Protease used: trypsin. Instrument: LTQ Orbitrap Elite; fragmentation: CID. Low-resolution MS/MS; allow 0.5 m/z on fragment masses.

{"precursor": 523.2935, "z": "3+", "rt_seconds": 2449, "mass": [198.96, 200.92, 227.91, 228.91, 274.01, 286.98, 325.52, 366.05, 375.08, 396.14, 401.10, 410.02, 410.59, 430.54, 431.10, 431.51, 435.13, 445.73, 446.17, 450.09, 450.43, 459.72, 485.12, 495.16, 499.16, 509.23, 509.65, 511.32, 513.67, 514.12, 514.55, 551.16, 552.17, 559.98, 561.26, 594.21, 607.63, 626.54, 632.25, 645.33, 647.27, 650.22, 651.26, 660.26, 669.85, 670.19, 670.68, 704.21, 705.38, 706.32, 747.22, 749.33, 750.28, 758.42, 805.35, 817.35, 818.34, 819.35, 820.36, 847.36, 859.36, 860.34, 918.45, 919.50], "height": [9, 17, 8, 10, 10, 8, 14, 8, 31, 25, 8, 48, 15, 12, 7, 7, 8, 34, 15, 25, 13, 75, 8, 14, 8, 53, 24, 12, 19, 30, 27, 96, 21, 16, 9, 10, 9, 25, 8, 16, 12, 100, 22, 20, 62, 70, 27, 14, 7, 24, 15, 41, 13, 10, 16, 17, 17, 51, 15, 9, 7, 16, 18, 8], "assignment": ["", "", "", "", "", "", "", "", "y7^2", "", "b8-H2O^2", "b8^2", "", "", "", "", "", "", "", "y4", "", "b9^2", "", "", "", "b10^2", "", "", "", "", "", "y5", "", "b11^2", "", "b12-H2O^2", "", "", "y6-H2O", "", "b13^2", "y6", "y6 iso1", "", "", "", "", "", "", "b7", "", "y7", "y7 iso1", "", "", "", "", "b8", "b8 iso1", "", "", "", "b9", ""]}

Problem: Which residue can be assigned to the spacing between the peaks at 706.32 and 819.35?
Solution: The residue mass of leucine or isoleucine (L/I) is 113.08, which matches the gap of 113.03.

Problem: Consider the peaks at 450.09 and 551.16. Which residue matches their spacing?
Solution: That is a gap of 101.07, so it matches threonine (T) (residue mass 101.05).

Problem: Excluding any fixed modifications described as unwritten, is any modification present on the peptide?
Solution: No modification to report.

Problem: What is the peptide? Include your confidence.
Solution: ITHLPSGIVVTSSEK 99%

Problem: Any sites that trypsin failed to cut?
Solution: It has none.